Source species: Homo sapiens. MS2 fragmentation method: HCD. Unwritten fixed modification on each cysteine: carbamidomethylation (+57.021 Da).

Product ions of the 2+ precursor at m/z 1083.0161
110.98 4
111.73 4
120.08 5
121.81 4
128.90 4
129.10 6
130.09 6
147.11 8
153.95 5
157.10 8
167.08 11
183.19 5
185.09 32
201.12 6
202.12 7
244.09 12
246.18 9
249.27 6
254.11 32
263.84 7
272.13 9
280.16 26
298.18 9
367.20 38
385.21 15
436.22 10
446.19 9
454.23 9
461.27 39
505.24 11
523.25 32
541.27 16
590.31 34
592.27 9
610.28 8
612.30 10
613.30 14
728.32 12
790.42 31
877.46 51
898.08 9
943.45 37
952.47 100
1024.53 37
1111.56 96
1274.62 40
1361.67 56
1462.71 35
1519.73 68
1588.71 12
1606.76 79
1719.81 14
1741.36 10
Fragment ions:
- 147.11: y1
- 246.18: y2
- 461.27: y4
- 590.31: y5
- 790.42: y7
- 877.46: y8
- 1024.53: y9
- 1111.56: y10
- 1274.62: y11
- 1361.67: y12
- 1462.71: y13
- 1519.73: y14
- 1606.76: y15
- 952.47: y18^2+
- 446.19: b5
- 129.10: y1-H2O
- 130.09: y1-NH3
- 943.45: y18-H2O^2+
- 244.09: b3-H2O
- 541.27: b6-H2O
- 157.10: SP-CO internal
- 167.08: SP-H2O internal
- 185.09: SP internal
- 201.12: SL internal
- 254.11: SSP-H2O internal
- 272.13: SSP internal
- 280.16: PSL-H2O internal
- 298.18: PSL internal
- 385.21: SPSL internal
- 120.08: imm. F
Likeliest peptide: SSSPSLSGTSYSFSSLENTVK
Probability correct: 99%
Theoretical neutral mass: 2164.0172 Da
Backbone bonds with an ion: 15 of 20
Observed mass: 2164.018 Da